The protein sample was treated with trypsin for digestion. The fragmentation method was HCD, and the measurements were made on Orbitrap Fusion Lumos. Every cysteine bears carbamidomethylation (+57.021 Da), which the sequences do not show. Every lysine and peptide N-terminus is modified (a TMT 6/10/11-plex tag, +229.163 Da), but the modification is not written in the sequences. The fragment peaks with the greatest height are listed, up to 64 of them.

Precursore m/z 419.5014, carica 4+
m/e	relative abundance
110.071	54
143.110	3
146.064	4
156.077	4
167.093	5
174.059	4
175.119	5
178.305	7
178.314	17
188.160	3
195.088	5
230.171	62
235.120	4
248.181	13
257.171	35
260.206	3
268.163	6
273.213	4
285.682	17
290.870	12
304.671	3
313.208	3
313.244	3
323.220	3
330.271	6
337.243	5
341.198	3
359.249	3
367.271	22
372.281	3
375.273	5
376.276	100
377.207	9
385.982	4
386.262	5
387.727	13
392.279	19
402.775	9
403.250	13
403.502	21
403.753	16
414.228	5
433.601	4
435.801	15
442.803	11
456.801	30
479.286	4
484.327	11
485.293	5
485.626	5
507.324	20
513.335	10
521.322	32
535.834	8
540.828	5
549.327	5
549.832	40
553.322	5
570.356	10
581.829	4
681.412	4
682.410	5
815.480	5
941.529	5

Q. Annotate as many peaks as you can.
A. 110.071 Imm-H; 230.171 intact tag; 257.171 y2^2+; 285.682 y3^2+; 341.198 y4-H2O^2+; 359.249 y1-NH3; 376.276 y1; 377.207 b1; 403.502 prec-CH4SO^4+; 403.753 prec-CH4SO^4+ isotope; 433.601 y7^3+; 513.335 y2; 553.322 b5^2+; 570.356 y3; 581.829 b6^2+

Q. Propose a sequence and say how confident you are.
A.
1) M[Oxidation]LKEEGHK, probability 0.98